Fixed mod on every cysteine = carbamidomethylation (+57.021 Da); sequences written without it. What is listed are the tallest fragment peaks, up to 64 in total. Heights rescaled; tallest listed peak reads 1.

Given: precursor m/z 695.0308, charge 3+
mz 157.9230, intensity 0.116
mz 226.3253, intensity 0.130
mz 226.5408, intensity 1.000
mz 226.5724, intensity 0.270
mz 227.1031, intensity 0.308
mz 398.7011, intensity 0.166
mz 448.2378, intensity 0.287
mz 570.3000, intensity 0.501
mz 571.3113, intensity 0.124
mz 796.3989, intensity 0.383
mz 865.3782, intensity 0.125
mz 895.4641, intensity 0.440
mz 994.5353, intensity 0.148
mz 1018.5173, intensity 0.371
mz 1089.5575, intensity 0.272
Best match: RGEVQPEVVAAETQEKANK
Probability correct: 0.90
Close rivals: none close
Chemical formula: C87H147N27O32
Theoretical neutral mass: 2082.0705 Da
Share of listed intensity explained: 62%
Backbone bonds with an ion: 5 of 18
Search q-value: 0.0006
Precursor neutral mass: 2082.071 Da
Order taken from the database: R1-Q5, P6-E7, A11-K19
Marked peaks: y9 1018.5173 | y10 1089.5575 | b5 570.3000 | b7 796.3989 | b7 2+ 398.7011 | b8 895.4641 | b8 2+ 448.2378 | b9 994.5353 | internal-PE 227.1031

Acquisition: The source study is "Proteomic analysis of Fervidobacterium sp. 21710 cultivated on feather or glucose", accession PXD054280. Recorded for this sample: organism: Fervidobacterium sp; strain: DSM 21710; genome: CP126500. Proteins were subjected to digestion with trypsin. Recorded on Orbitrap Exploris 480.